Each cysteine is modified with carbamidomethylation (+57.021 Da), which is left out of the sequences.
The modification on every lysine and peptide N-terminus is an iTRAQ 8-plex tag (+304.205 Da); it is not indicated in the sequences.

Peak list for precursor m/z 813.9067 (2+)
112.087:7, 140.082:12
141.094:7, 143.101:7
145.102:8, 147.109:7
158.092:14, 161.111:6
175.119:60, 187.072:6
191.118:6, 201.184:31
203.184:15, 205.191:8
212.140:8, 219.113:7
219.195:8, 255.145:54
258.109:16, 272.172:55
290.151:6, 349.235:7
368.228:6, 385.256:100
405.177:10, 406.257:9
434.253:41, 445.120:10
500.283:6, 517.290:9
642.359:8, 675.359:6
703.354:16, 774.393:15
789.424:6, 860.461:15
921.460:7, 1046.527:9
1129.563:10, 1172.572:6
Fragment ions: imm R-NH3 112.09, y1-NH3+ 158.09, y1+ 175.12, internal-GE 187.07, internal-AF-CO 191.12, internal-AF 219.11, y2-NH3+ 255.15, internal-GEA 258.11, y2+ 272.17, internal-AFA 290.15, y3-NH3+ 368.23, y3+ 385.26, internal-GEAF 405.18, a1+ 406.26, b1+ 434.25, y4+ 500.28, b2-CH4SO+ 517.29, y6+ 642.36, b4-CH4SO+ 703.35, b5-CH4SO+ 774.39, y7+ 789.42, y8+ 860.46, b6-CH4SO+ 921.46, y10+ 1046.53, y11-CH4SO+ 1129.56
Leading candidate: EM[Oxidation]GEAFAADIPR, near certain
Monoisotopic mass: 1625.8026 Da; Matched intensity: 77%; Bonds covered: 9 of 11; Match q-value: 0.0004; Source protein: AP-2 complex subunit alpha (Ap2a1, A0A8I6A4J2); Protein positions: 177-188; Neutral mass: 1625.799 Da; Order not fixed by the main ion series: G3-E4

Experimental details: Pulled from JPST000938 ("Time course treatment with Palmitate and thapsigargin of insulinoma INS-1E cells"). This one is from Rattus rattus. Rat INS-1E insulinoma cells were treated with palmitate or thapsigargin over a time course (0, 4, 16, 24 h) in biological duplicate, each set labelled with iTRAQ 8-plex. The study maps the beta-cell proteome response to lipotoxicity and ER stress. Experimental condition: material: INS-1E insulinoma cells; strain: INS-1E. Protease for the digest: trypsin. Mass spectrometer: LTQ Orbitrap Velos. Fragmentation method: HCD.